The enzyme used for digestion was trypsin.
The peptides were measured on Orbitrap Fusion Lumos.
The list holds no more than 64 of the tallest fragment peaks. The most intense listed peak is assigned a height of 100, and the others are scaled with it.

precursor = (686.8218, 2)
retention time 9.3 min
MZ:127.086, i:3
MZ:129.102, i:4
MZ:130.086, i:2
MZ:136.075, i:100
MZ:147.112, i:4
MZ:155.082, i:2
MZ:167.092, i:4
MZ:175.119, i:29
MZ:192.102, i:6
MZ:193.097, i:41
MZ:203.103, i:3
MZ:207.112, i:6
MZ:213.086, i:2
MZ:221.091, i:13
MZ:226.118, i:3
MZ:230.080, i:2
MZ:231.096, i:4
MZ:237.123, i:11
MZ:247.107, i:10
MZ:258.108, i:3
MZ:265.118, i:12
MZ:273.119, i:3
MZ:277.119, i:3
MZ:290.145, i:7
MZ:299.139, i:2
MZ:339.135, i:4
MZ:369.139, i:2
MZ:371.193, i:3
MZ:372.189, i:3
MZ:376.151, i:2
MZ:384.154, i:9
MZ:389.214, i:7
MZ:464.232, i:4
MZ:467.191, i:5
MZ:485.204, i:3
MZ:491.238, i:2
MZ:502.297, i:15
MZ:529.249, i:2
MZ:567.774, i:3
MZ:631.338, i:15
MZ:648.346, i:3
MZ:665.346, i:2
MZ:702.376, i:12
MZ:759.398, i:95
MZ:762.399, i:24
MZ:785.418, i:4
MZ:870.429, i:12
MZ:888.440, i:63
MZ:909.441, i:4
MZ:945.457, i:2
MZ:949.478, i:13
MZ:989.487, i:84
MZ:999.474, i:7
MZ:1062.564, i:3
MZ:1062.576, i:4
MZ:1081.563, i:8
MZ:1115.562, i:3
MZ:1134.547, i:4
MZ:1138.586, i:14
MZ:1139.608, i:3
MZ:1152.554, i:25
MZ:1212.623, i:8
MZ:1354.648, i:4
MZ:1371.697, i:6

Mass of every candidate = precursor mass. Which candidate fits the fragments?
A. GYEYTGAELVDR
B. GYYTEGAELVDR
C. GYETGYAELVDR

Pick B, GYYTEGAELVDR. Counting the matched b and y ions gives 9 for A, 13 for B and 8 for C.

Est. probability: 99%
What each peak is: imm Y = 136.075; y1 = 175.119; a2 = 193.097; internal TE-CO = 203.103; internal TE-H2O = 213.086; b2 = 221.091; internal TE = 231.096; internal YT-CO = 237.123; internal YT-H2O = 247.107; internal EGA = 258.108; internal YT = 265.118; y2-NH3 = 273.119; y2 = 290.145; internal GAEL = 371.193; y3-NH3 = 372.189; b3 = 384.154; y3 = 389.214; b4-H2O = 467.191; b4 = 485.204; y4 = 502.297; y10-H2O^2 = 567.774; y5 = 631.338; y6 = 702.376; y7 = 759.398; y8-H2O = 870.429; y8 = 888.440; y9 = 989.487; y10-H2O = 1134.547; y10 = 1152.554
Probable co-eluting peptide: GALRPGNGPEILLGQGPPQQPPQQHR, 4+, precursor 686.37. Ions: y5 = 665.346; y6 = 762.399; b10 = 949.478; b11 = 1062.564; y9 = 1115.562; y10 = 1212.623